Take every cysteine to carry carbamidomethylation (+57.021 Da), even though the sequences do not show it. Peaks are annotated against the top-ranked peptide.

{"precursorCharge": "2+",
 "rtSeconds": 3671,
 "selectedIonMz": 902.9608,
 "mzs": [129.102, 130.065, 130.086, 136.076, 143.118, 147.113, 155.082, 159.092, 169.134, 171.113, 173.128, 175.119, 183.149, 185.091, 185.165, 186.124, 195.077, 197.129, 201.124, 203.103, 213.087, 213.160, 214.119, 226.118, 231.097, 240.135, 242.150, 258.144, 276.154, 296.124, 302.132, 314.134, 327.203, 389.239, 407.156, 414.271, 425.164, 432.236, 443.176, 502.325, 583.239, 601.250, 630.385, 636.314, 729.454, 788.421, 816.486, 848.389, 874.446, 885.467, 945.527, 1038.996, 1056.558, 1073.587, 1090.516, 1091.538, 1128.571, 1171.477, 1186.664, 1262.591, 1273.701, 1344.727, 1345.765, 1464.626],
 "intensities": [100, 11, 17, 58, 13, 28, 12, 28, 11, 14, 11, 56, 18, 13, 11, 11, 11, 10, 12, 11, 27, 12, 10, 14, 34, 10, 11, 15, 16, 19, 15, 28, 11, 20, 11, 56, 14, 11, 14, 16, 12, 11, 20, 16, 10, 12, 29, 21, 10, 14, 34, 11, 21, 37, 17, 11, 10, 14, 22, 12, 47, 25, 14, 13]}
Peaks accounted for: 147.113 [y1], 276.154 [y2], 389.239 [y3], 502.325 [y4], 630.385 [y5], 729.454 [y6], 816.486 [y7], 945.527 [y8], 1073.587 [y9], 1186.664 [y10], 1273.701 [y11], 1344.727 [y12], 231.097 [b2], 129.102 [y1-H2O], 130.086 [y1-NH3], 258.144 [y2-H2O], 1056.558 [y9-NH3], 213.087 [b2-H2O], 314.134 [b3-H2O], 443.176 [b4-H2O], 601.250 [b6-H2O], 203.103 [a2]
Candidate: ETTEASLQESVQLLEK (99%)
Molecular formula: C76H129N19O31
Theoretical neutral mass: 1803.9102 Da
Error: -1.7 ppm
Intensity explained: 46%
Measured neutral mass: 1803.907 Da

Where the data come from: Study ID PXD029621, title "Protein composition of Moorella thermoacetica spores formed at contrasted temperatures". Sample origin: Moorella thermoacetica ATCC 39073. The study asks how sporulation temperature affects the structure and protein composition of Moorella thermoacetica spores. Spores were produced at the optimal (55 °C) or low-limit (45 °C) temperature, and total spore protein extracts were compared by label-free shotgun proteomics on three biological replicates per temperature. Experimental condition: strain: ATCC 39073; material: spores; treatment: sporulation at 55 °C; medium: meat liver agar; extract: total spore protein extract. Cleavage enzyme: trypsin. Which instrument and fragmentation? Exactive Plus and HCD.